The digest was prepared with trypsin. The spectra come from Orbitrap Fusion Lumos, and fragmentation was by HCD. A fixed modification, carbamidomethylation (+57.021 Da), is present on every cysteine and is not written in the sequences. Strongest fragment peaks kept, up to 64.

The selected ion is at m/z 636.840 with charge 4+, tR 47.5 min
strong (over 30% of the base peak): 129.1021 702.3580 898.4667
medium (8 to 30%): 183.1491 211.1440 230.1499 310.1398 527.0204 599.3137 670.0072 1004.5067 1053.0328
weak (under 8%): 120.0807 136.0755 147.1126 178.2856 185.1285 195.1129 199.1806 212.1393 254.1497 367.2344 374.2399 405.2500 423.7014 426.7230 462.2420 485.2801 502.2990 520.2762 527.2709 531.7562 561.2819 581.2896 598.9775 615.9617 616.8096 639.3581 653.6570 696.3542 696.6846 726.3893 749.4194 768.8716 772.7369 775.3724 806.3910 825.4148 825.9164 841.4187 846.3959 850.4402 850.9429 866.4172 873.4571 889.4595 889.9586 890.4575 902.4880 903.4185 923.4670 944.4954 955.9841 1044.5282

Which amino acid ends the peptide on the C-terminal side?
Lysine, i.e. K.

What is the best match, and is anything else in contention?
TKPLPPDPPRLECVAFSHQNLK
Confidence: 99%

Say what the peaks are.
| m/z | ion |
|---|---|
| 120.0807 | imm F |
| 129.1021 | y1-H2O |
| 147.1126 | y1 |
| 183.1491 | internal-PL-CO |
| 195.1129 | internal-PP |
| 211.1440 | internal-PL |
| 212.1393 | b2-H2O |
| 230.1499 | b2 |
| 310.1398 | internal-PPD |
| 374.2399 | y3 |
| 405.2500 | internal-PLPP |
| 502.2990 | y4 |
| 520.2762 | internal-PLPPD |
| 599.3137 | y15³⁺ |
| 639.3581 | y5 |
| 670.0072 | y17³⁺ |
| 702.3580 | y18³⁺ |
| 726.3893 | y6 |
| 749.4194 | b7 |
| 873.4571 | y7 |
| 889.4595 | y15-H2O²⁺ |
| 889.9586 | y15-NH3²⁺ |
| 890.4575 | y15-NH3²⁺ iso1 |
| 898.4667 | y15²⁺ |
| 944.4954 | y8 |
| 955.9841 | y16²⁺ |
| 1004.5067 | y17²⁺ |
| 1044.5282 | y18-NH3²⁺ |
| 1053.0328 | y18²⁺ |

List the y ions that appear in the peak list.
y1, y3, y4, y5, y6, y7, y8, y15, y16, y17 and y18.

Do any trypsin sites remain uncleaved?
Total missed: 1 (after R10).

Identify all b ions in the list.
b2 and b7.